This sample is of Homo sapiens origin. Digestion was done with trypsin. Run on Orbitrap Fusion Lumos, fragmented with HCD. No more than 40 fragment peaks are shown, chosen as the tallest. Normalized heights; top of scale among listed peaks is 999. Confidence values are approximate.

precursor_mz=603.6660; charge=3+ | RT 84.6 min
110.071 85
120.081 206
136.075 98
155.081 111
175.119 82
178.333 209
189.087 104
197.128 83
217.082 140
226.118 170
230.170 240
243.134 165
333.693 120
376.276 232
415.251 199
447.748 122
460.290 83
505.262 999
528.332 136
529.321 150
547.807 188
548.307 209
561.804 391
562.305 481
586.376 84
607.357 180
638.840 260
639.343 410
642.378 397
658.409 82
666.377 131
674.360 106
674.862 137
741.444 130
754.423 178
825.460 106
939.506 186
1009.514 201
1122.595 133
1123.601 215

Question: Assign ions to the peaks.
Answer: 175.12 y1 | 460.29 y4 | 607.36 y5 | 754.42 y6 | 825.46 y7 | 939.51 y8 | 415.25 b2 | 528.33 b3 | 642.38 b4 | 741.44 b5 | 120.08 Imm-F | 230.17 tag ion

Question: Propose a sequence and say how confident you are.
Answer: [TMT6plex]-ANINVENAFFTLAR (0.99)

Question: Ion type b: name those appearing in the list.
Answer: b2, b3, b4 and b5.

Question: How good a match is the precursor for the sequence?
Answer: The calculated m/z comes out at 603.6667, for an error of -1.2 ppm.

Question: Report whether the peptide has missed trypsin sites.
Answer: Zero missed sites.